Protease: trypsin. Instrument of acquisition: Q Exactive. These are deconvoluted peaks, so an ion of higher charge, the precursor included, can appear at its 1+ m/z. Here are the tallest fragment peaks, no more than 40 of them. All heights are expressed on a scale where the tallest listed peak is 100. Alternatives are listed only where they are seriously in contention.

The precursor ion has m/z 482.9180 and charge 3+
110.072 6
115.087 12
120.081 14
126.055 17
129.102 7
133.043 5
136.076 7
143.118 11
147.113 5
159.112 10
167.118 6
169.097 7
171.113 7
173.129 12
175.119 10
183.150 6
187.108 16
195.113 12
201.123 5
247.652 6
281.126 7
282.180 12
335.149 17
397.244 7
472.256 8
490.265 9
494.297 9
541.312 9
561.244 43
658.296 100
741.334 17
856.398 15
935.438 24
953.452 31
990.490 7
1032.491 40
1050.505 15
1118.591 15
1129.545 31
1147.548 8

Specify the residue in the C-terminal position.
The residue is arginine (R).

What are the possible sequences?
VSLPPPPTPPEC(cam)R, confident, 99%

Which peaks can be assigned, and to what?
y1 at 175.119 | y2 at 335.149 | y4 at 561.244 | y4++ at 281.126 | y5 at 658.296 | y7 at 856.398 | y8 at 953.452 | y9 at 1050.505 | y10 at 1147.548 | b2 at 187.108 | b4 at 397.244 | b5 at 494.297 | y6-H2O at 741.334 | y8-H2O at 935.438 | y9-H2O at 1032.491 | y10-H2O at 1129.545 | b2-H2O at 169.097 | b3-H2O at 282.180 | a2 at 159.112 | PP-CO internal at 167.118 | SL-CO internal at 173.129 | PP internal at 195.113 | SL internal at 201.123 | PPPPT internal at 490.265 | immonium C(cam) at 133.043

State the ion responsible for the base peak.
That peak, m/z 658.296, is y5: the last 5 residues (PPECR), charge 1+.

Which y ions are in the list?
y1, y2, y4, y5, y7, y8, y9 and y10.

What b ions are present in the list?
b2, b4 and b5.

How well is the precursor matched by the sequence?
m/z (calc) = 482.9185; error = -1.0 ppm.